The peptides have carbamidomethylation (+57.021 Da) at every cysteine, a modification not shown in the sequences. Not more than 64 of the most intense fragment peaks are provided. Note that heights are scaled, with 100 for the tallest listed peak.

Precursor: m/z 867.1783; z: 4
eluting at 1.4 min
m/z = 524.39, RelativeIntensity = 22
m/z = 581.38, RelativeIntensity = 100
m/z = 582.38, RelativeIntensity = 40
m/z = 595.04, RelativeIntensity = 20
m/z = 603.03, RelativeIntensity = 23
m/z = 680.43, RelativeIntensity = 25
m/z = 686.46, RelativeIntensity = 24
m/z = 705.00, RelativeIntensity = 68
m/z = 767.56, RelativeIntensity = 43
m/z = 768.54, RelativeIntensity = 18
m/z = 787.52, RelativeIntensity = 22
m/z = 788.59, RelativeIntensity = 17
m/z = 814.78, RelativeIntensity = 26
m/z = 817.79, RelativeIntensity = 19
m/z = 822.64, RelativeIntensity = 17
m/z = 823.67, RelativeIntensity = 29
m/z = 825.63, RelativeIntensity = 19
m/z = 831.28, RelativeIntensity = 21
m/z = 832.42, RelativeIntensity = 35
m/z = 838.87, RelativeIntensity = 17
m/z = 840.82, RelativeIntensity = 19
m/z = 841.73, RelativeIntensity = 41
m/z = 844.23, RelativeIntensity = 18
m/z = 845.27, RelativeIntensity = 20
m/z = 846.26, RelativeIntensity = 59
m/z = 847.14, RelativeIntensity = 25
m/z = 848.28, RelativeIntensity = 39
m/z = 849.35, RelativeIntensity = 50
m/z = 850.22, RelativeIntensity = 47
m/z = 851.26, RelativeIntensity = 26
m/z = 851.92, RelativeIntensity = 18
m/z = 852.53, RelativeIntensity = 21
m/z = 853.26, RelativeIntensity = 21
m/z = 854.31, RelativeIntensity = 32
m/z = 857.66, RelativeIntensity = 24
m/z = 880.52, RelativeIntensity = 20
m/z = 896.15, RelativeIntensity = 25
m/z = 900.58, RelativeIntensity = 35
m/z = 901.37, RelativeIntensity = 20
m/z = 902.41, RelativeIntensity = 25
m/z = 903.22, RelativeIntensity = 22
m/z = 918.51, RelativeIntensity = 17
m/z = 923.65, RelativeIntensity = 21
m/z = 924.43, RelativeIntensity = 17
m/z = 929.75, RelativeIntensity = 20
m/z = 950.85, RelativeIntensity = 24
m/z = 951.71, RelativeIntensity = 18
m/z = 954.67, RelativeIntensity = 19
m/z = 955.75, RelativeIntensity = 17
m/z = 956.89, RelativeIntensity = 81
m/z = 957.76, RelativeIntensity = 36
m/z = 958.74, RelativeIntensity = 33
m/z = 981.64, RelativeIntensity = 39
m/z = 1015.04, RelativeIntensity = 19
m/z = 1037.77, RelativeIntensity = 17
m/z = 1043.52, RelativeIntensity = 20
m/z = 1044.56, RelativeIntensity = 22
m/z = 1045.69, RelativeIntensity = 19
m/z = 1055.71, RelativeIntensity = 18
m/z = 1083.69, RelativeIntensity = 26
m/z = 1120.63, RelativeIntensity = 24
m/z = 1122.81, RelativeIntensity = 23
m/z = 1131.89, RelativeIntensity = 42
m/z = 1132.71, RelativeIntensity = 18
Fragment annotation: no assignments
Leading candidate: no peptide assigned
Neutral mass: 3464.684 Da

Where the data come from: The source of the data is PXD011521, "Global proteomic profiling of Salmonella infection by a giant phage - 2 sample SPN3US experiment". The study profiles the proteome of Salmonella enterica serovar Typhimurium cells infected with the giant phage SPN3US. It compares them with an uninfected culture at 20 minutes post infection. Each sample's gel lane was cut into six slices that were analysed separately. Digest: trypsin. The peptides were measured on LTQ Orbitrap Velos. Low-resolution MS/MS; allow 0.5 m/z on fragment masses.